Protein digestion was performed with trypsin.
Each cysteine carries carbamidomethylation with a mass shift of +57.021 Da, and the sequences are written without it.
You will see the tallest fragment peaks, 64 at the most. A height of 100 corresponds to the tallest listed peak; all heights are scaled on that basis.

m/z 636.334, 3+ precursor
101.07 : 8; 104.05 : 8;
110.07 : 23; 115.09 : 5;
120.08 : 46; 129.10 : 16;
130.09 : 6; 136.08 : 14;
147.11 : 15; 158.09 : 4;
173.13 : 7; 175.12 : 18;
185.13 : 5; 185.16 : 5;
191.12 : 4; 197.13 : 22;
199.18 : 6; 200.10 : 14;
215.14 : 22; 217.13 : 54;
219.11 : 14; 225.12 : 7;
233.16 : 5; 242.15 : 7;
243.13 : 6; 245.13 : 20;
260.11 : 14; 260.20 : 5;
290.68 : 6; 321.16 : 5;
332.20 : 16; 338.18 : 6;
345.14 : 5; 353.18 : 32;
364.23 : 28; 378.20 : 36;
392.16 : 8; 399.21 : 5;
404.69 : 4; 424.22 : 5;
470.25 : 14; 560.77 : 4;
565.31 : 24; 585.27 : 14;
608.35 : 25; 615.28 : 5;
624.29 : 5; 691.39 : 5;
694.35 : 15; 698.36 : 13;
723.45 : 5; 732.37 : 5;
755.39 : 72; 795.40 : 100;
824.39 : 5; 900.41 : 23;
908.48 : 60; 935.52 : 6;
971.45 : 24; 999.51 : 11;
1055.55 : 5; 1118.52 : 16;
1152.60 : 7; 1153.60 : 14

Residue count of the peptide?
The peptide is 15 residues long.

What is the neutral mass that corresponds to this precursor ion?
First m/z − 1.00728, then × 3: 1905.980 Da.

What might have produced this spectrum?
- LLHPFM[+15.9949]PFITENLYR: 99%

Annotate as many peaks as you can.
Imm-M (104.05); Imm-H (110.07); Imm-F (120.08); Imm-Y (136.08); y(1)-NH3 (158.09); y(1) (175.12); internal IT-H2O (197.13); a(2) (199.18); internal IT (215.14); internal PF-CO (217.13); internal PF (245.13); y(2)-NH3 (321.16); y(2) (338.18); internal TEN (345.14); b(3) (364.23); b(6)++ (378.20); internal PFM[+15.9949] (392.16); y(4) (565.31); b(5) (608.35); b(6)-CH4SO (691.39); y(5) (694.35); b(6) (755.39); y(6) (795.40); y(7) (908.48); b(8) (999.51); y(8) (1055.55); y(9) (1152.60)

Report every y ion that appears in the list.
y1, y2, y4, y5, y6, y7, y8 and y9.

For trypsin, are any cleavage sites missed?
None.

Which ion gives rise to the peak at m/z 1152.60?
Identity of m/z 1152.60: y(9) - the last 9 residues (PFITENLYR), charge 1+.